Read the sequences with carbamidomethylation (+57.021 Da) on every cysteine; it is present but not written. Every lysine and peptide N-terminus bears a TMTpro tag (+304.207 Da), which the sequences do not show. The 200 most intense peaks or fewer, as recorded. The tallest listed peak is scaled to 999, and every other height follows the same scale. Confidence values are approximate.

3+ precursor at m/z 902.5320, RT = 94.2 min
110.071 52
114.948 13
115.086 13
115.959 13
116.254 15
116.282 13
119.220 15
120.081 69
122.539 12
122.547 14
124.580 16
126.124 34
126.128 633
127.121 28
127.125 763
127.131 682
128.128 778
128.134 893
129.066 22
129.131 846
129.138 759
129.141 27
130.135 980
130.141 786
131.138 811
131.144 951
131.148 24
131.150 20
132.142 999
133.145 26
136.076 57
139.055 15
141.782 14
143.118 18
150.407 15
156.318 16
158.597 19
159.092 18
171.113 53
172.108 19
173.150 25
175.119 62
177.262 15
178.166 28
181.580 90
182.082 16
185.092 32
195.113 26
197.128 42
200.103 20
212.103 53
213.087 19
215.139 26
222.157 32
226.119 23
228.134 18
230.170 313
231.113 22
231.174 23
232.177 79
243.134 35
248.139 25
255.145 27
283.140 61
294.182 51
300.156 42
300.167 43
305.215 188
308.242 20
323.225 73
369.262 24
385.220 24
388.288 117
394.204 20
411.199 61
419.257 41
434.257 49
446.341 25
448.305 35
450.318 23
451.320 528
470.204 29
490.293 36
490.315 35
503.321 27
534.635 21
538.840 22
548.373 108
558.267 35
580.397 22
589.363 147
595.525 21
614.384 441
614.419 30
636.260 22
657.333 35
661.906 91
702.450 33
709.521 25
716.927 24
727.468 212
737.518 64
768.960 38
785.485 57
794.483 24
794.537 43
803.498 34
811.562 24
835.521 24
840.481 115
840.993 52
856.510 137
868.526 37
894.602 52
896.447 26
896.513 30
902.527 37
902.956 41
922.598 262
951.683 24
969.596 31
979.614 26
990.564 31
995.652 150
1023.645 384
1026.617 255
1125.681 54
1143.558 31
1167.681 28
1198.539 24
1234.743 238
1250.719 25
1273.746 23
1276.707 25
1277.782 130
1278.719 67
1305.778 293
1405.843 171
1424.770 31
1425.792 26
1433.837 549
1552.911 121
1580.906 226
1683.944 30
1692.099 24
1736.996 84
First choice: KGQTPGGAQFVGLELYK (prob. 0.99)
Modified residues: only the fixed ones
Molecular formula: C106[13C]21H204N24[15N]6O33
Calculated monoisotopic mass: 2704.5734 Da
Precursor mass error: +0.3 ppm
Intensity explained: 83%
Cleavages seen: 15 of 16
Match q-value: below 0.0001
Taxon: Mus musculus
Observed mass: 2704.574 Da
Fragment ions: reporter (132.142), reporter (130.135), reporter (131.144), reporter (128.134), reporter (129.131), reporter (131.138), reporter (130.141), reporter (128.128), reporter (127.125), reporter (129.138), reporter (127.131), reporter (126.128), b9+ (1433.837), y1+ (451.320), y2+ (614.384), b4+ (1023.645), b8+ (1305.778), b3+ (922.598), y6+ (1026.617), b7+ (1234.743), b10+ (1580.906), y3+ (727.468), cleaved tag (305.215), a9+ (1405.843), a4+ (995.652), b6++ (589.363), y4+ (856.510), a8+ (1277.782), a10+ (1552.911), b12+ (1736.996), immonium F (120.081), b1+ (737.518), internal PGGAQ (411.199), internal PGGA (283.140), immonium Y (136.076), y7+ (1125.681), internal PGG (212.103), internal GL (171.113), a3+ (894.602), b2+ (794.537), internal GLE (300.156), prec+++ (902.527), internal PGGAQF (558.267), internal LE (243.134), reporter (126.124), y5+ (969.596), reporter (127.121), b4-H2O++ (503.321), reporter (129.141), reporter (133.145), internal LE-CO (215.139), a1+ (709.521), b1++ (369.262), reporter (131.148), internal GA (129.066), internal AQ (200.103), reporter (131.150), internal AQ-CO (172.108), internal GL-CO (143.118)

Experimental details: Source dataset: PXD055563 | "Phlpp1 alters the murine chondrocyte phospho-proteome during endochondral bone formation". Organism: Mus musculus. Experimental condition: material: chondrocytes; extract: total protein (unenriched); fraction: 05. The protein sample was treated with trypsin for digestion. Instrument of acquisition: Orbitrap Fusion Lumos.